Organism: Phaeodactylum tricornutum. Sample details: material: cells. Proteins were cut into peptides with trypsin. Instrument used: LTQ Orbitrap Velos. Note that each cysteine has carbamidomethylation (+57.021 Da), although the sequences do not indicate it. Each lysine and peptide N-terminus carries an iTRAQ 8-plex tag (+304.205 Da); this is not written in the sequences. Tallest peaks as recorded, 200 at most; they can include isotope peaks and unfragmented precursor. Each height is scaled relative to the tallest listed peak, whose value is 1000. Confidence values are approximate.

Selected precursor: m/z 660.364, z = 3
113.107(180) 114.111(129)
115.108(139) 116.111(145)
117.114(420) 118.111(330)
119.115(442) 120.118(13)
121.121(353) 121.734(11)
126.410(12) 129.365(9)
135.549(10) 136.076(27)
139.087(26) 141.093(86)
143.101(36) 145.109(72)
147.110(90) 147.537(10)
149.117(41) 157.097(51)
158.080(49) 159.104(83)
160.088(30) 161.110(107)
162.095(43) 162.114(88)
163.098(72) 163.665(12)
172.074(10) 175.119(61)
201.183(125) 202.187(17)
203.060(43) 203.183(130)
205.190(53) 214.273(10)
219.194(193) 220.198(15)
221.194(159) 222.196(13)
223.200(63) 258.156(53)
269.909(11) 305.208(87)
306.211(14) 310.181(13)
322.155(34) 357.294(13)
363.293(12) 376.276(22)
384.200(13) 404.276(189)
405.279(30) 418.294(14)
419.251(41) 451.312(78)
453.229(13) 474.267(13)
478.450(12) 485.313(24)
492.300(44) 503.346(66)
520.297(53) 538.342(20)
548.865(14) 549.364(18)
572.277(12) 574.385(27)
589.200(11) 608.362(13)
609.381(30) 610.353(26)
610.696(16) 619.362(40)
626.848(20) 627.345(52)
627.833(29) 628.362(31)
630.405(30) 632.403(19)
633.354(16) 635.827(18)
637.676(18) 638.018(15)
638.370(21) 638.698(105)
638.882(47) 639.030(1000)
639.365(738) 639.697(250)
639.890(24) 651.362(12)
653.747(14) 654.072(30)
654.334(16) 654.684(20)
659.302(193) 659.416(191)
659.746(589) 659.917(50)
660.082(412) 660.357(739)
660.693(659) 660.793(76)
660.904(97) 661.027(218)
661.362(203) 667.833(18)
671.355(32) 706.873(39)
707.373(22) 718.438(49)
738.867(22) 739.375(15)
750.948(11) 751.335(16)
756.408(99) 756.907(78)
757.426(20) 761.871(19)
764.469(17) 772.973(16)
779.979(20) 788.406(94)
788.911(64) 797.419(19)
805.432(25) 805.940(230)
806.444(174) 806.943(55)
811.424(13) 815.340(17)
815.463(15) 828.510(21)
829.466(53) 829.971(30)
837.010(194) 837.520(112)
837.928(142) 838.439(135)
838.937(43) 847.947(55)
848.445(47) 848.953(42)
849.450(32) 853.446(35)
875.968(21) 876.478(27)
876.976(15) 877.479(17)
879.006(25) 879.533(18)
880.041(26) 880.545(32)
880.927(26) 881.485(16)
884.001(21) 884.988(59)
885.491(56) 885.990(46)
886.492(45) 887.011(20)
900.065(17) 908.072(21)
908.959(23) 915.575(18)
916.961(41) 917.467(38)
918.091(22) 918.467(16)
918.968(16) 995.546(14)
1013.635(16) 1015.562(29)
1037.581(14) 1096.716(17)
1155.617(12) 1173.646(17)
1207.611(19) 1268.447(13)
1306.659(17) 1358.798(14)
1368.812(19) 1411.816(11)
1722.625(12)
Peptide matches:
1. VVAASKNSYEM[Oxidation]R, 0.90
Modifications: oxidation on M11 | Calculated monoisotopic mass: 1978.0767 Da | Share of listed intensity explained: 37% | Cleavages seen: 7 of 11 | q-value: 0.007 | Source protein: Large ribosomal subunit protein eL22 (PTTT1_LOCUS20354, A0A8J9S5Z7) | Protein's organism: Phaeodactylum tricornutum | Precursor neutral mass: 1978.070 Da | Order not shown by the fragments: S5-K6, N7-E10
Peak labels: [(639.030, "precursor-64^3"), (639.365, "precursor-64^3 M+1"), (119.115, "reporter"), (117.114, "reporter"), (121.121, "reporter"), (118.111, "reporter"), (639.697, "precursor-64^3 M+2"), (404.276, "b1"), (113.107, "reporter"), (116.111, "reporter"), (115.108, "reporter"), (114.111, "reporter"), (756.408, "y11-64^2"), (788.406, "y11^2"), (756.907, "y11-64^2 M+1"), (503.346, "b2"), (788.911, "y11^2 M+1"), (175.119, "y1"), (258.156, "y2-64"), (829.466, "b10^2"), (706.873, "y10-64^2"), (322.155, "y2"), (829.971, "b10^2 M+1"), (405.279, "b1 M+1"), (136.076, "Y immonium"), (574.385, "b3"), (707.373, "y10-64^2 M+1"), (738.867, "y10^2"), (654.684, "precursor-17^3"), (667.833, "y8^2"), (815.340, "y6"), (751.335, "y6-64"), (739.375, "y10^2 M+1"), (120.118, "reporter")]